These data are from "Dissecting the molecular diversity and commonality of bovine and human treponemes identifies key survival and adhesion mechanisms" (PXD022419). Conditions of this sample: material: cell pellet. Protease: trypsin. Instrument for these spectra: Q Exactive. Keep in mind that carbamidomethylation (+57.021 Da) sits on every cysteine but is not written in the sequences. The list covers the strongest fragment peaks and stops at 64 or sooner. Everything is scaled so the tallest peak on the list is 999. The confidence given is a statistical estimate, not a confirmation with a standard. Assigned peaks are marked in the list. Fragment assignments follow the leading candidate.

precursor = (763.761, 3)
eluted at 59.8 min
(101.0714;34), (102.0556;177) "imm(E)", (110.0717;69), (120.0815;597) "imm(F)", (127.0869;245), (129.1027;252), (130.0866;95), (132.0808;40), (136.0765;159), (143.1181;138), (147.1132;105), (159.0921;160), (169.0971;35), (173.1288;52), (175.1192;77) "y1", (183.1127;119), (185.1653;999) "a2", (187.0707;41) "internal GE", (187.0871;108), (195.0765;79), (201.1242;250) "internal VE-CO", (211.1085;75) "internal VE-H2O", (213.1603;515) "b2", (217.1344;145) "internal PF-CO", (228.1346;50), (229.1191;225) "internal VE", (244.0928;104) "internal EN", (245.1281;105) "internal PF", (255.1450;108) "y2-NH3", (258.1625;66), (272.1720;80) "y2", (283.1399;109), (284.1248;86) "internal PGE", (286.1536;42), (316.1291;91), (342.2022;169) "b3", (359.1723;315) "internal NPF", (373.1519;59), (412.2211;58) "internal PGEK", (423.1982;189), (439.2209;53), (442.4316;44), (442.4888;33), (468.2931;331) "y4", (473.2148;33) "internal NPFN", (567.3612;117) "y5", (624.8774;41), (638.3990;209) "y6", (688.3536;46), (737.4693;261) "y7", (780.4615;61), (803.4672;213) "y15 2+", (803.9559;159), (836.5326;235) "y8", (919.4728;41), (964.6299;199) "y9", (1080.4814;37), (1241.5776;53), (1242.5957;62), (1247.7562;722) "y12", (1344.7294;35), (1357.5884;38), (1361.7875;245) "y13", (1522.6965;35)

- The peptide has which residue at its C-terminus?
  Residue: arginine (R).

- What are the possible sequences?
  LVEVENPFNPGEKVVAVPVPR, confident, 99%

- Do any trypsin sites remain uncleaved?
  1, on the C-terminal side of K13.

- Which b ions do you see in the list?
  b2 and b3.